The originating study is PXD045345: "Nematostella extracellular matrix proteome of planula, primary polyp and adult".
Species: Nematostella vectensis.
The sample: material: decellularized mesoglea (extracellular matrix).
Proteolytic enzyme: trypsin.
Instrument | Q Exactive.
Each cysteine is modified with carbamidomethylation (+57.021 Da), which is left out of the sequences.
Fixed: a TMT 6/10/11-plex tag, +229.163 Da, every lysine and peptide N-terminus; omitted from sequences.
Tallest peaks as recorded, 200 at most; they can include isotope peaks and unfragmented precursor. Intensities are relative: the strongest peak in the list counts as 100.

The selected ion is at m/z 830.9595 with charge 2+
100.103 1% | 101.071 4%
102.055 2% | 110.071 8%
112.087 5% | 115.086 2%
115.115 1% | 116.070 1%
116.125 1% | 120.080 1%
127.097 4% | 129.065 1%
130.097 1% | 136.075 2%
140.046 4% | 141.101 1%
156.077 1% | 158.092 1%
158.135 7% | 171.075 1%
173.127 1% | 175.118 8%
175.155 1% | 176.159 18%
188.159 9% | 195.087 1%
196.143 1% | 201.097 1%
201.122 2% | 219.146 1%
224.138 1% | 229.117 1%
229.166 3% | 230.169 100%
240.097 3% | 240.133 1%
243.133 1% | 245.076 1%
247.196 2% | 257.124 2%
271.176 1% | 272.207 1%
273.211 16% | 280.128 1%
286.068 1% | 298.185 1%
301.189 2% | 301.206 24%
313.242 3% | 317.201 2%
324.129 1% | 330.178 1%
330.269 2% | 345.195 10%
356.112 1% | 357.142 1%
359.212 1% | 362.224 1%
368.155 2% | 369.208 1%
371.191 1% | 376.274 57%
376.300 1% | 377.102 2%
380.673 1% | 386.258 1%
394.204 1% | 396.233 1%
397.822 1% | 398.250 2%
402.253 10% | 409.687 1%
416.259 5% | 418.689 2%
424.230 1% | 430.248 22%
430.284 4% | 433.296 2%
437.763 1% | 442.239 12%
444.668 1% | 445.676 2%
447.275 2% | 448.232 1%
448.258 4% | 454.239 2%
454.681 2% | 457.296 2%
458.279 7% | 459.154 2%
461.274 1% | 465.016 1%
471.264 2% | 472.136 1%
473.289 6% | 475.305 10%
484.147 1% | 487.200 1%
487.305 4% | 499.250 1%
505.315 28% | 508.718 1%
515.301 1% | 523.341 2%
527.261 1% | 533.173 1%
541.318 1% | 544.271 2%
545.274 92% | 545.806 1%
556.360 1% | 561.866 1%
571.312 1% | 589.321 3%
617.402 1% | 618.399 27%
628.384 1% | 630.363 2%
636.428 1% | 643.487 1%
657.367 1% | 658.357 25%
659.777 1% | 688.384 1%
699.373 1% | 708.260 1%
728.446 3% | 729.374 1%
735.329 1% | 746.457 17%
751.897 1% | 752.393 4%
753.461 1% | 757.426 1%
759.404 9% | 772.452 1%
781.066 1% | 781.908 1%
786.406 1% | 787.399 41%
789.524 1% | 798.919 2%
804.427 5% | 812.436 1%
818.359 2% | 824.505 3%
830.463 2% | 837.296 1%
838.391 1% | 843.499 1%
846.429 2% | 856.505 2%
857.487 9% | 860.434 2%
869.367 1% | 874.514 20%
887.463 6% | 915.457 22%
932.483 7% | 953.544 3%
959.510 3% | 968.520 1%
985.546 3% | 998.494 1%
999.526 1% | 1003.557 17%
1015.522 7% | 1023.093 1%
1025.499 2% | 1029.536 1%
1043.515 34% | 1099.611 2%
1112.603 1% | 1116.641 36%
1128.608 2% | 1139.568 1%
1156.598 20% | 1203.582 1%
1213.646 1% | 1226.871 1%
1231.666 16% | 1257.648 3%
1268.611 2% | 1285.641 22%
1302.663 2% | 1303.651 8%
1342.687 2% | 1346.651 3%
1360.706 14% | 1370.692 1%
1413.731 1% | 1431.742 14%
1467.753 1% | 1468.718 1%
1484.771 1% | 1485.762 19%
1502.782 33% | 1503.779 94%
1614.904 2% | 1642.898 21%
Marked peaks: y1 +K at 376.274; y2 +E at 505.315; y3 +L at 618.399; y4 +Q at 746.457; y5 +Q at 874.514; y5^2 at 437.763; y6 +E at 1003.557; y7 +L at 1116.641; y8 +D at 1231.666; y9 +E at 1360.706; b1 +A at 301.206; b2 +E at 430.248; b3 +D at 545.274; b4 +L at 658.357; b5 +E at 787.399; b6 +Q at 915.457; b7 +Q at 1043.515; b8 +L at 1156.598; b9 +E at 1285.641; y2-18 at 487.305; y4-18 at 728.446; y5-18 at 856.505; y5-17 at 857.487; y6-18 at 985.546; y7-17 at 1099.611; y8-18 at 1213.646; y9-18 at 1342.687; b3-18 at 527.261; b7-18 at 1025.499; b8-17 at 1139.568; b9-17 at 1268.611; a1 at 273.211; a2 at 402.253; a4 at 630.363; a5 at 759.404; a6 at 887.463; a7 at 1015.522; a8 at 1128.608; a9 at 1257.648; int. DL-28 at 201.122; int. DL at 229.117; int. LE at 243.133; int. ED at 245.076; int. QQ at 257.124; int. LEQ at 371.191; int. EDLE at 487.200; int. LEQQ at 499.250; immonium Q at 101.071; immonium E at 102.055; tag ion at 230.169
Candidate peptides:
1) AEDLEQQLEK [0.99]
Formula: C66[13C]8H123N15[15N]2O25 | Theoretical neutral mass: 1659.9085 Da | Error: -2.4 ppm | Intensity explained: 60% | Bonds covered: 9 of 9 | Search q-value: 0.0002 | Protein match: Liprin-beta-1/2 coiled-coil domain-containing protein (NEMVEDRAFT_v1g79986, A7RFP7) | Protein's organism: Nematostella vectensis | Measured neutral mass: 1659.904 Da